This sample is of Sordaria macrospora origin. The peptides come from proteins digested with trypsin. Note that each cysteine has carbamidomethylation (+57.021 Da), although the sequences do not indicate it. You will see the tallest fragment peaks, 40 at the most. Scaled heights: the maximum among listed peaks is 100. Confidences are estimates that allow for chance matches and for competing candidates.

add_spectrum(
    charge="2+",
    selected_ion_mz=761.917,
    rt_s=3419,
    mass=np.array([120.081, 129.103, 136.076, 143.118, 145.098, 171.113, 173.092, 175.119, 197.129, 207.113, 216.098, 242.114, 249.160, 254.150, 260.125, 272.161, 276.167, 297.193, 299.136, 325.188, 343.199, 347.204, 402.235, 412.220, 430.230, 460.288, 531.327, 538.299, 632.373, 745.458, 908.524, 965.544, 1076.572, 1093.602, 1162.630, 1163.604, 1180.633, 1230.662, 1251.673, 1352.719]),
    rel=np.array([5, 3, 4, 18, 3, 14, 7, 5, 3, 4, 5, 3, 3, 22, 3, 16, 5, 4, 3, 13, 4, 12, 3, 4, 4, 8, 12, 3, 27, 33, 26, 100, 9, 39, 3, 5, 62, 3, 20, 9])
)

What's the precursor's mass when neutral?
(m/z − 1.00728) × 2 = 1521.819 Da.

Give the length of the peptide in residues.
The peptide has 15 residues.

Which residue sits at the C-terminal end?
R, that is, arginine.

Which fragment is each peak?
136.076 -> imm(Y), 143.118 -> a2, 145.098 -> internal-TA-28, 171.113 -> b2, 173.092 -> internal-TA, 175.119 -> y1, 216.098 -> internal-SQ, 242.114 -> internal-TAS-18, 254.150 -> b3-18, 260.125 -> internal-TAS, 272.161 -> b3, 276.167 -> y2, 325.188 -> b4-18, 343.199 -> b4, 347.204 -> y3, 402.235 -> a5, 412.220 -> b5-18, 430.230 -> b5, 460.288 -> y4, 531.327 -> y5, 538.299 -> y10-18^2+, 632.373 -> y6, 745.458 -> y7, 908.524 -> y8, 965.544 -> y9, 1076.572 -> y10-17, 1093.602 -> y10, 1162.630 -> y11-18, 1163.604 -> y11-17, 1180.633 -> y11, 1251.673 -> y12, 1352.719 -> y13

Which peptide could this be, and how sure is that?
GITASQGYLTALATR
Confidence: 99%
Lower-ranked matches: n/a

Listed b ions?
b2, b3, b4 and b5.

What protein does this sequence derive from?
L-tryptophan decarboxylase PsiD-like domain-containing protein (SMACR_08720, A0A8S8ZF21), residues 378 to 392.

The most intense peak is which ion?
At m/z 965.544: y9, corresponding to the last 9 residues (GYLTALATR), charge 1+.